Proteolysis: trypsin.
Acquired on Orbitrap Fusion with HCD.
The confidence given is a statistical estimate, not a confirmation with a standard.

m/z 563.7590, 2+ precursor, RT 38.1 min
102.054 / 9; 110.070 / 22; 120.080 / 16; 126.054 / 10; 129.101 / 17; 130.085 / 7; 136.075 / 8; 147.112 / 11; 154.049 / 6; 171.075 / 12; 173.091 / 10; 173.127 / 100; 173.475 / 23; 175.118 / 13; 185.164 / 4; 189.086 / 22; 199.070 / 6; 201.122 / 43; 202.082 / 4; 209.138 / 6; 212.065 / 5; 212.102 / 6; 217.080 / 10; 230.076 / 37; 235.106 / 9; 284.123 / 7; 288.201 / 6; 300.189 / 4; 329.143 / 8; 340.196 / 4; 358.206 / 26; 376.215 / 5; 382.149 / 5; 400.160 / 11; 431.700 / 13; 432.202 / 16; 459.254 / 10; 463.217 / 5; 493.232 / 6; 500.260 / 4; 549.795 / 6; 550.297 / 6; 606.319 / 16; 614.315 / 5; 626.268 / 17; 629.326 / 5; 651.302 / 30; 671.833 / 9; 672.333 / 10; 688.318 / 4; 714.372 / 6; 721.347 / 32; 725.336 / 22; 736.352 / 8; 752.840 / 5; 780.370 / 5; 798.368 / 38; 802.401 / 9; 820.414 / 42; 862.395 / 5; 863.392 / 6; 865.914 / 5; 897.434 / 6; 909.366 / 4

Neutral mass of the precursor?
The neutral mass is 1125.503 Da, from (m/z − 1.00728) × 2.

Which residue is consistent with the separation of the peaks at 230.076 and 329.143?
The gap comes to 99.067. The residue that fits is valine (V), residue mass 99.068.

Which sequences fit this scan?
DNVFSASSGSR 99%

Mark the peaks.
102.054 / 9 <unassigned>; 110.070 / 22 <unassigned>; 120.080 / 16 <immonium F>; 126.054 / 10 <unassigned>; 129.101 / 17 <unassigned>; 130.085 / 7 <unassigned>; 136.075 / 8 <unassigned>; 147.112 / 11 <unassigned>; 154.049 / 6 <unassigned>; 171.075 / 12 <unassigned>; 173.091 / 10 <unassigned>; 173.127 / 100 <unassigned>; 173.475 / 23 <unassigned>; 175.118 / 13 <y1>; 185.164 / 4 <unassigned>; 189.086 / 22 <unassigned>; 199.070 / 6 <unassigned>; 201.122 / 43 <unassigned>; 202.082 / 4 <a2>; 209.138 / 6 <unassigned>; 212.065 / 5 <b2-H2O>; 212.102 / 6 <unassigned>; 217.080 / 10 <unassigned>; 230.076 / 37 <b2>; 235.106 / 9 <unassigned>; 284.123 / 7 <unassigned>; 288.201 / 6 <unassigned>; 300.189 / 4 <unassigned>; 329.143 / 8 <b3>; 340.196 / 4 <unassigned>; 358.206 / 26 <unassigned>; 376.215 / 5 <unassigned>; 382.149 / 5 <unassigned>; 400.160 / 11 <unassigned>; 431.700 / 13 <unassigned>; 432.202 / 16 <unassigned>; 459.254 / 10 <unassigned>; 463.217 / 5 <unassigned>; 493.232 / 6 <y5>; 500.260 / 4 <unassigned>; 549.795 / 6 <unassigned>; 550.297 / 6 <unassigned>; 606.319 / 16 <unassigned>; 614.315 / 5 <unassigned>; 626.268 / 17 <unassigned>; 629.326 / 5 <unassigned>; 651.302 / 30 <y7>; 671.833 / 9 <unassigned>; 672.333 / 10 <unassigned>; 688.318 / 4 <unassigned>; 714.372 / 6 <unassigned>; 721.347 / 32 <unassigned>; 725.336 / 22 <unassigned>; 736.352 / 8 <unassigned>; 752.840 / 5 <unassigned>; 780.370 / 5 <unassigned>; 798.368 / 38 <y8>; 802.401 / 9 <unassigned>; 820.414 / 42 <unassigned>; 862.395 / 5 <unassigned>; 863.392 / 6 <unassigned>; 865.914 / 5 <unassigned>; 897.434 / 6 <y9>; 909.366 / 4 <unassigned>
Likely co-fragmented peptide: DFHVQC[+57.0215]YR [z=2] - b3 400.160, y4 626.268, y5 725.336, y6 862.395